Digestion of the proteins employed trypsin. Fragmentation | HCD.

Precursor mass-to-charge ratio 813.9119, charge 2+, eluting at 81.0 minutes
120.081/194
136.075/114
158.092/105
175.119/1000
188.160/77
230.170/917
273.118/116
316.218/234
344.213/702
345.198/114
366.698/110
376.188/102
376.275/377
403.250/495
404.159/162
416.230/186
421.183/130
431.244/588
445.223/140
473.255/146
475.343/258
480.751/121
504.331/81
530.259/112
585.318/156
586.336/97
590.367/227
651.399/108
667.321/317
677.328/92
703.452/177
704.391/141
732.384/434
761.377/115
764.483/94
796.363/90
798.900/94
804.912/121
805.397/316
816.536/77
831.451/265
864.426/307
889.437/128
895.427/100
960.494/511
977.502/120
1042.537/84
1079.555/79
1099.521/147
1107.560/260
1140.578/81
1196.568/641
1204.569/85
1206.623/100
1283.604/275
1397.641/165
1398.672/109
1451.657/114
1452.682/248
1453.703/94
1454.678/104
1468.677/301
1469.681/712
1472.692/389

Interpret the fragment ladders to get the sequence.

The precursor's neutral mass is 1625.809 Da, given m/z 813.9119 and charge 2+.

y ladder as read from the C-terminus, with water plus a proton (19.018) as the base:
y1 175.119: +156.101 = R
y3 421.183: +246.064 = possibly D + M
y5 667.321: +246.138 = possibly F + V
y6 796.363: +129.042 = E
y7 895.427: +99.064 = V
y9 1099.521: +204.094 = possibly F + G
y10 1196.568: +97.047 = P
y11 1283.604: +87.036 = S
Gap from the last y ion to MH+: 343.21 = N with the terminal +229.16

Stepping through the b ions from the N-terminus, beginning from a proton (1.007):
b1 344.213: +343.206 = N with the terminal +229.16
b2 431.244: +87.031 = S
b4 585.318: +154.074 = possibly G + P
b5 732.384: +147.066 = F
b6 831.451: +99.067 = V
b7 960.494: +129.043 = E
b8 1107.560: +147.066 = F
b9 1206.623: +99.063 = V
b11 1452.682: +246.059 = possibly D + M
From: last b ion; to: whole peptide (MH+ - H2O); difference: 156.12 = R

Joining the ladders at b 585.318 and y 1099.521: 57.02 = G

These singly charged ions give only part of the sequence: [+229.1629]-NSPGFVEFV<gap 246.059>R.

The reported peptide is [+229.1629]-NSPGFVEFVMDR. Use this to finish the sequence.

The gap of 246.059 is MD, calculated 246.067.
The peptide's calculated mass is 1625.807 Da.

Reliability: 0.99
Peak labels: 175.119 -> y1 | 421.183 -> y3 | 667.321 -> y5 | 796.363 -> y6 | 895.427 -> y7 | 1099.521 -> y9 | 1196.568 -> y10 | 1283.604 -> y11 | 344.213 -> b1 | 431.244 -> b2 | 585.318 -> b4 | 732.384 -> b5 | 831.451 -> b6 | 960.494 -> b7 | 1107.560 -> b8 | 1206.623 -> b9 | 1452.682 -> b11 | 158.092 -> y1-NH3 | 273.118 -> y2-NH3 | 404.159 -> y3-NH3 | 316.218 -> a1 | 403.250 -> a2 | 704.391 -> a5 | 804.912 -> precursor-H2O^2+ | 805.397 -> precursor-NH3^2+ | 376.188 -> FVE internal | 530.259 -> PGFVE internal | 677.328 -> PGFVEF internal | 120.081 -> imm F | 230.170 -> whole tag